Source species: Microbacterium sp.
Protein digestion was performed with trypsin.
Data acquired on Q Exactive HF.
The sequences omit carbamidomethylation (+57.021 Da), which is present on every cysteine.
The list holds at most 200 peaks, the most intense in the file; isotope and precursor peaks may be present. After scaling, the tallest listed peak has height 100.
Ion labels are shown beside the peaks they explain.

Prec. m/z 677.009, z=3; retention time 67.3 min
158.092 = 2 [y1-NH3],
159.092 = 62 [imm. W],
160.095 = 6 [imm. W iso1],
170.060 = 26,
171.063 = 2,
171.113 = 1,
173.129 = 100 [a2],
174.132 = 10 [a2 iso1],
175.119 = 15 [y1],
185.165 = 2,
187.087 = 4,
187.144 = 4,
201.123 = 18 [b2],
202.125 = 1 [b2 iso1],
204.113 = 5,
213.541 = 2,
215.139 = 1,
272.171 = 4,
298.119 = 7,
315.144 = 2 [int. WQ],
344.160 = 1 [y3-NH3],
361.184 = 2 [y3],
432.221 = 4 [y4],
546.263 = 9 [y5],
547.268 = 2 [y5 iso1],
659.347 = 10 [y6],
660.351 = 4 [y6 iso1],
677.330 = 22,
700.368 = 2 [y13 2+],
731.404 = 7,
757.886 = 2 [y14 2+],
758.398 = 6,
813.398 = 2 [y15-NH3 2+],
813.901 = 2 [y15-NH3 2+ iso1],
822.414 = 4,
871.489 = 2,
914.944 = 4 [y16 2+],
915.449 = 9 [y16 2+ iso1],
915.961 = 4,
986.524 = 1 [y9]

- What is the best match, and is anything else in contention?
  TVWQDDAARDLVLNAGER, 99%